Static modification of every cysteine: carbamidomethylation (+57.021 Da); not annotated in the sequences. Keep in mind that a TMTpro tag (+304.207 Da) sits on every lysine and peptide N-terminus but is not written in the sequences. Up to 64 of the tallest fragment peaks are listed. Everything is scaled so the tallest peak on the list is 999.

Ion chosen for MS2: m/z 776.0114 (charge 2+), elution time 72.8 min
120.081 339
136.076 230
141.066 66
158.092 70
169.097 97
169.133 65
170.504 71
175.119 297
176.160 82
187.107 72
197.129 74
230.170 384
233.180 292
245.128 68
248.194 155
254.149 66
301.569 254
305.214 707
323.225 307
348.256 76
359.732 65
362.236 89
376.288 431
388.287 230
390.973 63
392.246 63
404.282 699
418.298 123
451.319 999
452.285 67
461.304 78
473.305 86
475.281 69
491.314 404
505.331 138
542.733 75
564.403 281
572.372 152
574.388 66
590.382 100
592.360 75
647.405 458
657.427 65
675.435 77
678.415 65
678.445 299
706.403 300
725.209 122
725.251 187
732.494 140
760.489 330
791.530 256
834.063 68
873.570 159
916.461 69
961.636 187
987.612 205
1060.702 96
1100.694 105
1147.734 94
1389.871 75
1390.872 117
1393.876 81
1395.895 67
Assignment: VSVGILNIK
ID confidence: very strong
Next best: -
PTMs: only the fixed ones | Theoretical neutral mass: 1550.0053 Da | Error: +1.9 ppm | Share of listed intensity explained: 54% | Cleavages seen: 8 of 8 | Source protein: Centrosomal protein of 76 kDa (Cep76, A6IXV7) | Location: 241-249 | Taxon: Rattus norvegicus | Neutral mass: 1550.008 Da | Residues the ladder does not order: none
Matched peaks:
- y1 +K, 451.32
- y2 +I, 564.40
- y3 +N, 678.45
- y4 +L, 791.53
- y6 +GI, 961.64
- y7 +V, 1060.70
- y8 +S, 1147.73
- b1 +V, 404.28
- b2 +S, 491.31
- b3 +V, 590.38
- b4 +G, 647.41
- b5 +I, 760.49
- b6 +L, 873.57
- b7 +N, 987.61
- b8 +I, 1100.69
- b2-H2O, 473.31
- b3-H2O, 572.37
- a1, 376.29
- a5, 732.49
- SV-H2O internal, 169.10
- SV internal, 187.11
- cleaved tag, 305.21

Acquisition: The material is from Rattus norvegicus. Experimental condition: material: whole brain. The proteins had been digested by trypsin. MS2 spectra: HCD, acquired on Orbitrap Fusion.